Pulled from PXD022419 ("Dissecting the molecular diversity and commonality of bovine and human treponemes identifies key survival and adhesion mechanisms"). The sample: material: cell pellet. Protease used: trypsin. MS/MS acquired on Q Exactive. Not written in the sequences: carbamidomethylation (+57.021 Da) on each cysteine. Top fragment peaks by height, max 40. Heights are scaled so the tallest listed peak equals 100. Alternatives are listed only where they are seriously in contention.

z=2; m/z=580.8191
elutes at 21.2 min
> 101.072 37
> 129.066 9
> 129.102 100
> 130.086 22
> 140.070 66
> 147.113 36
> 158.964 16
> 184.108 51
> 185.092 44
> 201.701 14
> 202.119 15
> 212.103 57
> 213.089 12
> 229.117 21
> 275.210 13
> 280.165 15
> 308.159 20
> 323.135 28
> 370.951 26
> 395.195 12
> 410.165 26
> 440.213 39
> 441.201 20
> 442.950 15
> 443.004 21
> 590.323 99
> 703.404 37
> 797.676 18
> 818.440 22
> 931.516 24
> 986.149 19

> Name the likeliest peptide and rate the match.
QTLDLSNNKK (confidence 0.99)

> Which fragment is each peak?
129.10: y1-H2O
590.32: y5
212.10: b2-H2O
440.21: b4-H2O
101.07: a1
703.40: y6
147.11: y1
931.52: y8
818.44: y7
130.09: y1-NH3
229.12: internal LD
441.20: b4-NH3
202.12: a2
275.21: y2
213.09: b2-NH3